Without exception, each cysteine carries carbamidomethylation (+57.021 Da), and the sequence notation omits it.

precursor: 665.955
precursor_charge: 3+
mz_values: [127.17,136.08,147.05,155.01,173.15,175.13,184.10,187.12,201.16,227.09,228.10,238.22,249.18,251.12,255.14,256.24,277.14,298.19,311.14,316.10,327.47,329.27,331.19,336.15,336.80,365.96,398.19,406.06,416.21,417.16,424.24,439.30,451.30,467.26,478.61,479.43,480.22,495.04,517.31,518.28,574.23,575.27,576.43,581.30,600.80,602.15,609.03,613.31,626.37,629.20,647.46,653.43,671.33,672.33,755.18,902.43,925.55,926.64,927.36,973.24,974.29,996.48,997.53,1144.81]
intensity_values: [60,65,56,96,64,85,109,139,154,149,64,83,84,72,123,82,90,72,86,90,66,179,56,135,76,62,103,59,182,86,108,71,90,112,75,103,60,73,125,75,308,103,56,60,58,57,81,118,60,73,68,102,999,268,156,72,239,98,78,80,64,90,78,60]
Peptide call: ISDYFEFAGGS(ph)APGTSPGR
Assignment confidence: confident
PTMs: phosphorylation on S11 | Calculated monoisotopic mass: 1994.8411 Da | Explained intensity: 48% | Backbone bonds with an ion: 11 of 18 | Organism: Homo sapiens | Measured neutral mass: 1994.843 Da
Explained peaks:
136.08 → Imm-Y
173.15 → a2
175.13 → y1
201.16 → b2
298.19 → b3-H2O
311.14 → y3-H2O
316.10 → b3
329.27 → y3
336.15 → y7++
398.19 → y4-H2O
416.21 → y4
517.31 → y5
574.23 → y6
575.27 → y6 13C
626.37 → b5
671.33 → y7
672.33 → y7 13C
755.18 → b6
902.43 → b7
996.48 → y12-H3PO4

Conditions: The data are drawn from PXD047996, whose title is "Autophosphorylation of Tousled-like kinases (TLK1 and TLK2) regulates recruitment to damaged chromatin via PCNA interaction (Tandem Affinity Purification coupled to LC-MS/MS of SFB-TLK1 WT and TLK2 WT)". Organism: Homo sapiens. Measurements were performed with Orbitrap Fusion as the instrument. Fragments were measured at unit resolution, so match them within 0.5 m/z.